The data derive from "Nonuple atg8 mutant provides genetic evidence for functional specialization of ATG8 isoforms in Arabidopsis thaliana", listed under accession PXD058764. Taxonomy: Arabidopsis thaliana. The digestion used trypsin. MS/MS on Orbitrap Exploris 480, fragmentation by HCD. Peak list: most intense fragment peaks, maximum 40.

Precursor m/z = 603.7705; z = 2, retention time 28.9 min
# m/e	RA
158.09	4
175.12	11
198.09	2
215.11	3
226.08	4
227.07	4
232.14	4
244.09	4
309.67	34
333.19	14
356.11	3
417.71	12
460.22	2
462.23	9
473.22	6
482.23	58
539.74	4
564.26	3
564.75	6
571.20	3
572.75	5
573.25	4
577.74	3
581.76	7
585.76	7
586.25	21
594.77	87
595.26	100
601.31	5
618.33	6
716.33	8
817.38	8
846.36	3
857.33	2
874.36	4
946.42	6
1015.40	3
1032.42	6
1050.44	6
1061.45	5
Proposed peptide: QDETDRETGR, secure, 99%
Modifications: none
Formula: C45H75N17O22
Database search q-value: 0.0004
Observed mass: 1205.526 Da
Annotated peaks: 158.09 = y1-17 | 175.12 = y1 | 215.11 = y2-17 | 226.08 = b2-18 | 227.07 = b2-17 | 232.14 = y2 | 244.09 = b2 | 309.67 = y5^2 | 333.19 = y3 | 356.11 = b3-17 | 417.71 = y7^2 | 462.23 = y4 | 473.22 = y8-18^2 | 482.23 = y8^2 | 539.74 = y9^2 | 571.20 = b5-18 | 594.77 = precursor-18^2 | 595.26 = precursor-17^2 | 601.31 = y5-17 | 618.33 = y5 | 716.33 = y6-17 | 817.38 = y7-17 | 846.36 = a7 | 857.33 = b7-17 | 874.36 = b7 | 946.42 = y8-17 | 1015.40 = b9-17 | 1032.42 = b9 | 1061.45 = y9-17